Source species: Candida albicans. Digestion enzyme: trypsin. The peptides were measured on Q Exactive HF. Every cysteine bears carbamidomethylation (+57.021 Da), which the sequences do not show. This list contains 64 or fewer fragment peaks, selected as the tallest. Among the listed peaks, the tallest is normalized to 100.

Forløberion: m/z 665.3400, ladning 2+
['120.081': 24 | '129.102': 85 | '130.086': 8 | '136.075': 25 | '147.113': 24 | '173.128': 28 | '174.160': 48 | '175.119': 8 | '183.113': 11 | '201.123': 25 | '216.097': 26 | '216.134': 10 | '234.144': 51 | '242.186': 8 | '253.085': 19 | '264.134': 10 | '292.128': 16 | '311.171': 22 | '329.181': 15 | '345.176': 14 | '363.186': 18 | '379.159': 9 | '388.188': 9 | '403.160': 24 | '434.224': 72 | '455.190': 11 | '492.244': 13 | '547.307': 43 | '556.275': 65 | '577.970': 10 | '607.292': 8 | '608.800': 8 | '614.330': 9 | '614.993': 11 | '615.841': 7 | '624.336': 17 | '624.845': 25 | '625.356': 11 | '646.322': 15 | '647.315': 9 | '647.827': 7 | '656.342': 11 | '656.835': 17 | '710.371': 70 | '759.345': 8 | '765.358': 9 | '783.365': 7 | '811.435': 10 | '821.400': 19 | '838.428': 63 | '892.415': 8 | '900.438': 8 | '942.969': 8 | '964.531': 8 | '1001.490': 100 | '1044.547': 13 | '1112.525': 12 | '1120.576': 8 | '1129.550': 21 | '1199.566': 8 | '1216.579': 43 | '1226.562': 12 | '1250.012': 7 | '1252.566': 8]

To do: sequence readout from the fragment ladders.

Neutral mass 1328.665 Da (precursor m/z 665.3400, 2+).

Stepping through the y ions from the C-terminus, beginning from water plus a proton (19.018):
y1 147.113: +128.095 = K
y2 234.144: +87.031 = S
y3 363.186: +129.042 = E
y4 434.224: +71.038 = A
y5 547.307: +113.083 = L/I
y6 710.371: +163.064 = Y
y7 838.428: +128.057 = Q
y8 1001.490: +163.062 = Y
y9 1129.550: +128.060 = Q
y10 1216.579: +87.029 = S
Beyond the last y ion, up to the whole peptide (MH+): 113.09 = L/I

b series, read from the N-terminus, starting from a proton (1.007):
b2 201.123: +200.116 = a gap, perhaps L/I + S, or T + V
b3 329.181: +128.058 = Q
b4 492.244: +163.063 = Y
b6 783.365: +291.121 = a gap, perhaps Q + Y

Match = LSQYQYIAESK, mass (calc.) = 1328.661 Da. The steps do not tell L from I, so the letters chosen there are not shown by the ladders.

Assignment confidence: very strong, 99%
Assignments: 129.10 [y1-H2O]; 130.09 [y1-NH3]; 136.08 [imm Y]; 147.11 [y1]; 173.13 [a2]; 183.11 [b2-H2O]; 201.12 [b2]; 216.10 [int. SQ]; 216.13 [y2-H2O]; 234.14 [y2]; 264.13 [int. QY-CO]; 292.13 [int. QY]; 311.17 [b3-H2O]; 329.18 [b3]; 345.18 [y3-H2O]; 363.19 [y3]; 379.16 [int. SQY]; 434.22 [y4]; 455.19 [int. YQY]; 492.24 [b4]; 547.31 [y5]; 556.28 [y9-H2O 2+]; 608.80 [y10 2+]; 710.37 [y6]; 765.36 [b6-H2O]; 783.37 [b6]; 821.40 [y7-NH3]; 838.43 [y7]; 1001.49 [y8]; 1112.53 [y9-NH3]; 1129.55 [y9]; 1216.58 [y10]